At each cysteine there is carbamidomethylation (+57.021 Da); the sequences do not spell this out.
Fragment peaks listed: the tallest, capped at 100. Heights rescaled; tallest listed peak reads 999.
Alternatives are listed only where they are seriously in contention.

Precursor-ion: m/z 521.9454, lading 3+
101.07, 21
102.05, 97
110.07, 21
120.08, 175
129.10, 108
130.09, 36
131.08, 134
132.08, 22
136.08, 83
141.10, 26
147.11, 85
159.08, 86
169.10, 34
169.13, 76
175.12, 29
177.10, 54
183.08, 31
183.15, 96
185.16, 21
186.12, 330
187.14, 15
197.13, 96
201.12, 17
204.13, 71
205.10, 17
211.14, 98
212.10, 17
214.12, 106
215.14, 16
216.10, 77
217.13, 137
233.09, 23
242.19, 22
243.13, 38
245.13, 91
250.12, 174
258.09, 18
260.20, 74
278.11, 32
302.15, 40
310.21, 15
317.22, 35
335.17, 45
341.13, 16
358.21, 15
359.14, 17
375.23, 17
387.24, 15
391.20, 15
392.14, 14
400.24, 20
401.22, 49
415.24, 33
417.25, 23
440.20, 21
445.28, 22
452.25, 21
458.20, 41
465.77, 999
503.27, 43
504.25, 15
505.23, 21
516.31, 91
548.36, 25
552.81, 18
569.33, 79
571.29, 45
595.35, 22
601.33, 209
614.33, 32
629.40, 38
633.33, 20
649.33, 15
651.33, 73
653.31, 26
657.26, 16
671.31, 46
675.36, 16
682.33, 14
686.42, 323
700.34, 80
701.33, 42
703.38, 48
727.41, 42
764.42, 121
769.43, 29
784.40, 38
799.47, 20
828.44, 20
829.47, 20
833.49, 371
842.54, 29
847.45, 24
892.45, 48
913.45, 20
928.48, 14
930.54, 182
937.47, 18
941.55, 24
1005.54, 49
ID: SAGFPVIKDLM[+15.9949]VDR [good, 90%]
PTMs: oxidation on M11
Formula: C69H114N18O21S
Intensity explained: 15%
Bond coverage: 8 of 13
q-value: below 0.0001
Observed mass: 1562.814 Da
Order taken from the database: S1-A2, K8-D9, L10-D13
Annotation: 175.12 y1; 649.33 y5; 892.45 y7; 1005.54 y8; 503.27 y8 2+; 552.81 y9 2+; 601.33 y10 2+; 703.38 y12 2+; 159.08 b2; 216.10 b3; 569.33 y10-CH4SO 2+; 131.08 a2; 120.08 Imm-F
Likely also present: IPFGIAQIGK/2 at m/z 522.32, with 147.11 y1; 204.13 y2; 211.14 b2; 317.22 y3; 358.21 b3; 415.24 b4; 445.28 y4; 516.31 y5; 629.40 y6; 686.42 y7; 727.41 b7; 833.49 y8; 930.54 y9

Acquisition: Enzymatic digestion was performed using trypsin. Instrument and fragmentation method: Orbitrap Exploris 480, HCD.